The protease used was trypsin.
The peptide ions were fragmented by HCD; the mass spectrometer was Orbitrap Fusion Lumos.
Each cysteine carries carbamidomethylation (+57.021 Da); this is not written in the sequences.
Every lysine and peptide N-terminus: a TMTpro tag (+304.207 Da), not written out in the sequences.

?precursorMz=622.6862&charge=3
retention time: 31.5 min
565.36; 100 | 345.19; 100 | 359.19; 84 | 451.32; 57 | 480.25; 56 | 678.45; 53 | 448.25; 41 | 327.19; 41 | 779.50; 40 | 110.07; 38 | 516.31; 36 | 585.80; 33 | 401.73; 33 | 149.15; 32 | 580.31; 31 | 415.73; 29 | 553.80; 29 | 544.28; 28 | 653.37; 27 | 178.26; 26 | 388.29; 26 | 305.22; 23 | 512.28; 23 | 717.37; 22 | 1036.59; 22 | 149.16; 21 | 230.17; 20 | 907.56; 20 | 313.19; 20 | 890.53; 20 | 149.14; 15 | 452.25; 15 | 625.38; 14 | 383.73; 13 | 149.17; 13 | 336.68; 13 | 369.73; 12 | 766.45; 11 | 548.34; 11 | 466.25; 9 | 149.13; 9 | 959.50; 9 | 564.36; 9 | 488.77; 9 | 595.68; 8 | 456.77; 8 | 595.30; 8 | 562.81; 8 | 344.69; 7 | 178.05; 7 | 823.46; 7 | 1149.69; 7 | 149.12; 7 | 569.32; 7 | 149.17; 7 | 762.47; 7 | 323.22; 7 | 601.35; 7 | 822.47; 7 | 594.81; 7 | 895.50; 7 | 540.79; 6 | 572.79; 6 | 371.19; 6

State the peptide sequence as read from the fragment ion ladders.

Taking the precursor at m/z 622.6862 with its charge of 3+, we get a neutral mass of 1865.037 Da.

y fragments, read from the C-terminus, starting with one water and one proton (19.018):
y1 451.32: +432.30 = K(+304.21)
y2 565.36: +114.04 = N
y3 678.45: +113.09 = L/I
y4 779.50: +101.05 = T
y5 907.56: +128.06 = Q
y6 1036.59: +129.03 = E
y7 1149.69: +113.10 = L/I
How far from the last y ion to MH+? 716.35 = residues not identified by this step

The b ladder begins at 1.007 (a proton) and is read from the N-terminus:
b1 452.25: +451.24 = M(+15.99) with the terminal +304.21
b2 580.31: +128.06 = Q
b3 717.37: +137.06 = H
b5 959.50: +242.13 = a gap, perhaps E + L/I

The peptide M[Oxidation]QHLEQTLNK is the match, with a theoretical mass of 1865.033 Da. The masses do not tell L from I, so that choice is not read from the ladders.

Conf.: very high, 99%
Explained peaks:
  565.36 y2
  359.19 b3(2+)
  451.32 y1
  480.25 b5(2+)
  678.45 y3
  779.50 y4
  110.07 immonium H
  516.31 b2-64
  585.80 b7-18(2+)
  580.31 b2
  415.73 b4(2+)
  544.28 b6(2+)
  653.37 b3-64
  305.22 intact tag
  717.37 b3
  1036.59 y6
  907.56 y5
  890.53 y5-17
  452.25 b1
  766.45 b4-64
  548.34 y2-17
  959.50 b5
  595.30 b7(2+) M+1
  1149.69 y7
  762.47 y4-17
  594.81 b7(2+)
  895.50 b5-64
  371.19 internal LEQ